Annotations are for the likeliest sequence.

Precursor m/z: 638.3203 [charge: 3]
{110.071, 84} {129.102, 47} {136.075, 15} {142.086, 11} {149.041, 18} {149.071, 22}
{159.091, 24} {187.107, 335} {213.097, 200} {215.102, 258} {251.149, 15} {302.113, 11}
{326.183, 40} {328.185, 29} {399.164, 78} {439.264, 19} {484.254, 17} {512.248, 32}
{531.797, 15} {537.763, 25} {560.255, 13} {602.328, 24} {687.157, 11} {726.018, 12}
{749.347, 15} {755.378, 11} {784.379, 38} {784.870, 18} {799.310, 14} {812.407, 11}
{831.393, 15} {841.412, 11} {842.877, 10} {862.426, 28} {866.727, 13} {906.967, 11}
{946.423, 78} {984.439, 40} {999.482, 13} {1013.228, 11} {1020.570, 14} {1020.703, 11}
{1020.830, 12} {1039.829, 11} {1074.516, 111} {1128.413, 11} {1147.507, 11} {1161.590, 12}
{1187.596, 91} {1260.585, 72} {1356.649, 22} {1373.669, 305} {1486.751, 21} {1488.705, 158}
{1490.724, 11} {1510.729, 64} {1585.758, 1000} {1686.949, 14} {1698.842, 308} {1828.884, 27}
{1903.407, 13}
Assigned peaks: imm. H at 110.071; imm. Y at 136.075; imm. W at 159.091; a2 at 187.107; y2 at 213.097; b2 at 215.102; int. LH at 251.149; int. DW at 302.113; y3 at 326.183; b3 at 328.185; int. PDW at 399.164; y4 at 439.264; int. LPDW at 512.248; y9²⁺ at 537.763; y5 at 602.328; y13-H2O²⁺ at 784.379; y13-NH3²⁺ at 784.870; y7 at 831.393; y14-NH3²⁺ at 841.412; y8 at 946.423; y9 at 1074.516; y10 at 1187.596; y11-NH3 at 1356.649; y11 at 1373.669; y12 at 1488.705; y13 at 1585.758; y14 at 1698.842
Best hit: DVLPDWLKDNDYLLHG
Match probability: 99%
Chemical formula: C88H129N21O27
Error: +1.2 ppm
Share of listed intensity explained: 84%
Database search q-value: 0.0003
From protein: Adiponectin receptor 1 (ADIPOR1, Q3T0U4)
Neutral mass: 1911.939 Da
Residues whose order the peaks leave open: D1-V2, N10-D11, H15-G16

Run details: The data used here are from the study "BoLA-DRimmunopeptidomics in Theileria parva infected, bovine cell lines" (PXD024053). Sample from Bos taurus. Undigested sample; no protease applied.